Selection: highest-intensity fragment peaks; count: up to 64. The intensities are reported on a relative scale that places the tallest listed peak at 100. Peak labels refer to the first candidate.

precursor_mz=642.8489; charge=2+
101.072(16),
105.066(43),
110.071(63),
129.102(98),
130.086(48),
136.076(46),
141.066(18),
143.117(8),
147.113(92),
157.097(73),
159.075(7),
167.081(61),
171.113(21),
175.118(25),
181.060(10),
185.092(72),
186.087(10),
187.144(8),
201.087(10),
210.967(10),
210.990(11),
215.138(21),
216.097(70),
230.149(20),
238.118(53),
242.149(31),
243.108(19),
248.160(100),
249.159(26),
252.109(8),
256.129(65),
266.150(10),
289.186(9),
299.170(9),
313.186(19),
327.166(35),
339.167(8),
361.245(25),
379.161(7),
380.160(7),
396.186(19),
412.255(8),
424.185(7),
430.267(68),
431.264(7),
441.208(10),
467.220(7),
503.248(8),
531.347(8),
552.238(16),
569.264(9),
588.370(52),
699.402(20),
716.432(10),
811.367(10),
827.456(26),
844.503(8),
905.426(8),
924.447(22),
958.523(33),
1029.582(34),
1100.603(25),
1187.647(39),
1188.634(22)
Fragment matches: y1 147.113 | y2 248.160 | y3 361.245 | y5 531.347 | y6 588.370 | y7 716.432 | y9 958.523 | y11 1100.603 | y12 1187.647 | b2 185.092 | b3 256.129 | b4 327.166 | b5 441.208 | b6 569.264 | b9 811.367 | b10 924.447 | y1-18 129.102 | y1-17 130.086 | y2-18 230.149 | y7-17 699.402 | y8-17 827.456 | b2-18 167.081 | b3-18 238.118 | b5-17 424.185 | b6-17 552.238 | a2 157.097 | a4 299.170 | int(SA-18) 141.066 | int(GI-28) 143.117 | int(SA) 159.075 | int(GI) 171.113 | int(AN) 186.087 | int(IT-28) 187.144 | int(IT) 215.138 | int(NQ) 243.108 | imm(Q) 101.072
Likeliest peptide: PSAANQQGGIITK (0.99)
Chemical formula: C54H93N17O19 | Precursor mass error: -0.1 ppm | Share of listed intensity explained: 66% | Precursor neutral mass: 1283.683 Da | Residues whose order the peaks leave open: none

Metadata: Recorded for this sample: organism: human gut metagenome; material: feces. The digestion used trypsin. Acquisition instrument: Q Exactive HF.